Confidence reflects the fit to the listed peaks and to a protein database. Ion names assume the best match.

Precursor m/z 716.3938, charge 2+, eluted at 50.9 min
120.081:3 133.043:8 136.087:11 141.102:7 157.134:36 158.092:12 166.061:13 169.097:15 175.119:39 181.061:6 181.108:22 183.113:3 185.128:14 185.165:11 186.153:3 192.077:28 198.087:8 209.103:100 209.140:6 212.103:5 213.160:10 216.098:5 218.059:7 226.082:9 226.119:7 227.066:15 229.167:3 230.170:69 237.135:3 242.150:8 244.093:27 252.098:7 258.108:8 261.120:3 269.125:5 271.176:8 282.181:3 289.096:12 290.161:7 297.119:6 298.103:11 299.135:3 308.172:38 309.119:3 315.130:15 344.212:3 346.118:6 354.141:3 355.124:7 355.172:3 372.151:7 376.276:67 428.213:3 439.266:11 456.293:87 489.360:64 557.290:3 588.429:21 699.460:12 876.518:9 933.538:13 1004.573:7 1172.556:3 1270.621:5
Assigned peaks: y1 +K(tmt) at 376.276; y2 +L at 489.360; y3 +V at 588.429; y5 +C(cam)Q at 876.518; y6 +G at 933.538; y7 +A at 1004.573; b2 +AI at 185.128; b4 +QD at 428.213; y4-17 at 699.460; a2 at 157.134; DAG internal at 244.093; AGC(cam) internal at 289.096; QDA internal at 315.130; GC(cam)Q internal at 346.118; QDAG internal at 372.151; immonium C(cam) at 133.043; tag ion at 230.170
Sequence: AIQDAGC(cam)QVLK(tmt) [99%]
Mods: carbamidomethylation on C7 and a TMT 6/10/11-plex tag on K11
Formula: C58[13C]4H107N16[15N]O19S
Explained intensity: 40%
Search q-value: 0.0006
Protein: Indolethylamine N-methyltransferase (Inmt, P40936)
Species: Mus musculus
Observed mass: 1430.773 Da

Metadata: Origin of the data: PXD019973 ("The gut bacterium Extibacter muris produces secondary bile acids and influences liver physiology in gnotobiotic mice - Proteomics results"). The biological source of the sample is Mus musculus. Conditions of this sample: material: liver. The proteins underwent trypsin digestion. MS used: Q Exactive HF.